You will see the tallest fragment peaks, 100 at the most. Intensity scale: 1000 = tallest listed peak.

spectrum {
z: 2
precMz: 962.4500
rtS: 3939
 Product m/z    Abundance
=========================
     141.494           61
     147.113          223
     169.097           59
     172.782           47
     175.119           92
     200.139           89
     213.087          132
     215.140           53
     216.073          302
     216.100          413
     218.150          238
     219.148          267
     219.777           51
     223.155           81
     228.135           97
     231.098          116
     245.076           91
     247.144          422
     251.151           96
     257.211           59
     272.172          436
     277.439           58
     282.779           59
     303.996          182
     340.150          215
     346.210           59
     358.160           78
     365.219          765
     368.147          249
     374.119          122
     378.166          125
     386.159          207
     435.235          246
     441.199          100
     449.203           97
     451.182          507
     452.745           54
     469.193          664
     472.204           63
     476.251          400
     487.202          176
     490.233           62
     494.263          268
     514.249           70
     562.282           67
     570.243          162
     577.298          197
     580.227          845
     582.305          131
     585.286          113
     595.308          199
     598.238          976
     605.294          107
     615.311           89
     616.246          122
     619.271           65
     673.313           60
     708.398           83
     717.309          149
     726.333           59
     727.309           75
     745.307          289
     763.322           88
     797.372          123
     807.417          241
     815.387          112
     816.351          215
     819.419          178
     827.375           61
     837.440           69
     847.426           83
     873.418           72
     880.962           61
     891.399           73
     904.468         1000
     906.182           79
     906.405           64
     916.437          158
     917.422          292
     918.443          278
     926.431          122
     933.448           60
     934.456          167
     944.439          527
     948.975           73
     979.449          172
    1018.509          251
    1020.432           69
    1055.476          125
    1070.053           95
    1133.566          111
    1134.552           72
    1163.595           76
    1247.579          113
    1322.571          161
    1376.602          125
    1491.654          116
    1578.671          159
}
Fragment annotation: 175.12: y1 +R | 272.17: y2 +P | 435.24: y3 +Y | 582.31: y4 +F | 807.42: y6 +PQ | 904.47: y7 +P | 1018.51: y8 +N | 1247.58: y10 +ND | 1491.65: y12 +DE | 1578.67: y13 +S | 247.14: b2 +VF | 346.21: b3 +V | 1020.43: b9 | 219.15: a2 | 449.20: internal FVSD
Proposed peptide: VFVSDENDNPPQFYPR (confidence 99%)
Calculated mass: 1922.8799 Da
Mass error: +2.9 ppm
Matched intensity: 21%
Cleavages seen: 11 of 15
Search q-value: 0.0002
Protein: Protocadherin-16 (DCHS1, A0AAA9S2A5)
Position in protein: 750-765
Species: Bos taurus
Observed mass: 1922.885 Da
Order taken from the database: V1-F2, D5-E6, N7-D8, P11-Q12

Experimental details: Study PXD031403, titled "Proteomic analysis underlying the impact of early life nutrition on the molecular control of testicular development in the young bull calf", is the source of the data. Biological source: Bos taurus. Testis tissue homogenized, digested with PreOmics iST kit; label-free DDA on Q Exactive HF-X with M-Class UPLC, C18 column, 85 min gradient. Experimental condition: material: testes parenchyma. The proteins underwent trypsin digestion. Ions fragmented via HCD.